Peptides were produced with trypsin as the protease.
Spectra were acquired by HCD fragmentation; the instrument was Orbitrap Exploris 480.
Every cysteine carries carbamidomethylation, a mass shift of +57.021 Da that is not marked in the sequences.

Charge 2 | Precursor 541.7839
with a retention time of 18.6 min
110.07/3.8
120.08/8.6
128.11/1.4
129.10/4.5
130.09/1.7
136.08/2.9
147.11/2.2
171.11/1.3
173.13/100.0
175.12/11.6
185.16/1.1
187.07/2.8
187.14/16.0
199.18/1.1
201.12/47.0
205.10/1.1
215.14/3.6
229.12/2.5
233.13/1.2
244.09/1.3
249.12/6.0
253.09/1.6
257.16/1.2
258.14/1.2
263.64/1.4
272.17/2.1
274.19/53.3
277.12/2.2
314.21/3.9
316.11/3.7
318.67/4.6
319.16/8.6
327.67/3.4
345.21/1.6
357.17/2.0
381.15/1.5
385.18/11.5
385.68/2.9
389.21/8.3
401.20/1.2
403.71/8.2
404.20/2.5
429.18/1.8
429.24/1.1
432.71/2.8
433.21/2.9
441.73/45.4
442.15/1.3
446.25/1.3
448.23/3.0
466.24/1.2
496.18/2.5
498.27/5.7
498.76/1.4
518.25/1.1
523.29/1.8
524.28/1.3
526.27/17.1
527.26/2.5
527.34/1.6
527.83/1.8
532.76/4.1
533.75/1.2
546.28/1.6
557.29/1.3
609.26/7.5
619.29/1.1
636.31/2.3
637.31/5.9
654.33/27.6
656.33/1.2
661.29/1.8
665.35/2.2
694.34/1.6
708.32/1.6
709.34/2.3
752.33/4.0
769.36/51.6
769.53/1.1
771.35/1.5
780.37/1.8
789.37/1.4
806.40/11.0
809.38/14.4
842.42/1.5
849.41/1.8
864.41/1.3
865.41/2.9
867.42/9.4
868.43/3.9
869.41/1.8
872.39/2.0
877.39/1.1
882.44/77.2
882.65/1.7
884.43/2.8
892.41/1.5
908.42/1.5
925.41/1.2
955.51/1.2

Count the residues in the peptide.
It has 9 residues.

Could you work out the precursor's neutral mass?
1081.553 Da, the result of (m/z minus 1.00728) times 2.

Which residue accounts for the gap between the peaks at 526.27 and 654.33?
The observed gap, 128.06, agrees with the residue mass of glutamine (Q), 128.06.

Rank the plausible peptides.
SILDQHDVR 0.99

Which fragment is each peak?
y1 (175.12); y2 (274.19); y3 (389.21); y4 (526.27); y4++ (263.64); y5 (654.33); y5++ (327.67); y6 (769.36); y6++ (385.18); y7 (882.44); y7++ (441.73); y8++ (498.27); b2 (201.12); b3 (314.21); b4 (429.24); b5 (557.29); b7 (809.38); y2-NH3 (257.16); y5-NH3 (637.31); y5-H2O++ (318.67); y5-NH3++ (319.16); y6-NH3 (752.33); y7-NH3++ (433.21); a2 (173.13); internal LD (229.12); internal DQ (244.09); internal HD (253.09); internal LDQ (357.17); internal DQH (381.15); internal DQHD (496.18); imm H (110.07)

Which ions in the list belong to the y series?
y1, y2, y3, y4, y5, y6, y7 and y8.